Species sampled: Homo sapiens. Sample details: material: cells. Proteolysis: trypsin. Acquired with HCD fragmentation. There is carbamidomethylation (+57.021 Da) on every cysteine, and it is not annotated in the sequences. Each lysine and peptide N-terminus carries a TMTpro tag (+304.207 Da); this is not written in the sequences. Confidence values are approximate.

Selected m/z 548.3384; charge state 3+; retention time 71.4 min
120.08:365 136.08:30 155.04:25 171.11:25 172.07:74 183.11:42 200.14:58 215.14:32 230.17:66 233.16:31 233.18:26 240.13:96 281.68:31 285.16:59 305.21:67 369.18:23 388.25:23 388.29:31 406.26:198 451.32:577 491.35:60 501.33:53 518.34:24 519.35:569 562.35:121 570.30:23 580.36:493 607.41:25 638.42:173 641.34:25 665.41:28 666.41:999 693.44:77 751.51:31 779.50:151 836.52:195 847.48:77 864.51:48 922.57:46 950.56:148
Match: TLFIGNLEK
Posterior probability: 99%
Modified residues: only the fixed ones
Monoisotopic mass: 1641.9951 Da
Intensity explained: 88%
Source protein: Msx2-interacting protein (SPEN, Q96T58)
Position in protein: 439-447
Organism: Homo sapiens
Neutral mass: 1641.993 Da
Fragment matches: 120.08 = imm. F; 171.11 = internal-IG; 172.07 = internal-GN; 281.68 = y2-18^2+; 285.16 = internal-IGN; 305.21 = tag ion; 406.26 = b1; 451.32 = y1; 491.35 = a2; 501.33 = b2-18; 519.35 = b2; 562.35 = y2-18; 580.36 = y2; 638.42 = a3; 666.41 = b3; 693.44 = y3; 751.51 = a4; 779.50 = b4; 836.52 = b5; 847.48 = y5-17; 864.51 = y5; 922.57 = a6; 950.56 = b6